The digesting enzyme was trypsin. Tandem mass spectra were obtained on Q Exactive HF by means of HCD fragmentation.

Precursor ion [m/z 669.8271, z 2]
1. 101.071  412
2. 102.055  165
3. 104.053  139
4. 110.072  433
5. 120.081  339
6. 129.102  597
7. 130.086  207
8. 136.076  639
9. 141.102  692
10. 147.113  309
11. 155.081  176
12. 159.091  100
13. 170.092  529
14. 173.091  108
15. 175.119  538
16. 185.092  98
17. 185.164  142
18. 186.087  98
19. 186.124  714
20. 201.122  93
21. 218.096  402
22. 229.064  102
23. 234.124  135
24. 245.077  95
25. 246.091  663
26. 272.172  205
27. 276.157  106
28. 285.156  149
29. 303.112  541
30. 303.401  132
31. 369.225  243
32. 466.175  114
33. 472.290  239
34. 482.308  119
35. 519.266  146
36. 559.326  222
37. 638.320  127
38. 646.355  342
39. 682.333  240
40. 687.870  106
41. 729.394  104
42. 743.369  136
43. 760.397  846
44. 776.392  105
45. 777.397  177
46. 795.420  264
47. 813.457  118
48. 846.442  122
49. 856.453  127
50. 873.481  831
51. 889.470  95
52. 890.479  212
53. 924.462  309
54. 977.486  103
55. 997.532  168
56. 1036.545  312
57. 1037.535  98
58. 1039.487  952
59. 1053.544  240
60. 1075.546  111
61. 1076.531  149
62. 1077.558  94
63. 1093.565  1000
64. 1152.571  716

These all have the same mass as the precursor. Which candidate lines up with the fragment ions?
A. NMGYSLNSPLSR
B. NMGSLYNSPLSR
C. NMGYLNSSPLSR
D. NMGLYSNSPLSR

NMGYLNSSPLSR, labeled C. How many b and y ions does each candidate match? 9 for A, 7 for B, 11 for C and 8 for D.

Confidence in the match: confident
Explained peaks: 1093.565 y10+; 760.397 y7+; 873.481 y8+; 246.091 b2+; 136.076 Y immonium; 303.112 b3+; 175.119 y1+; 218.096 a2+; 646.355 y6+; 1036.545 y9+; 472.290 y4+; 559.326 y5+; 1076.531 y10-NH3+; 104.053 M immonium; 743.369 y7-NH3+; 856.453 y8-NH3+; 466.175 b4+; 1075.546 y10-H2O+; 229.064 b2-NH3+; 185.092 int(SP); 201.122 int(LS)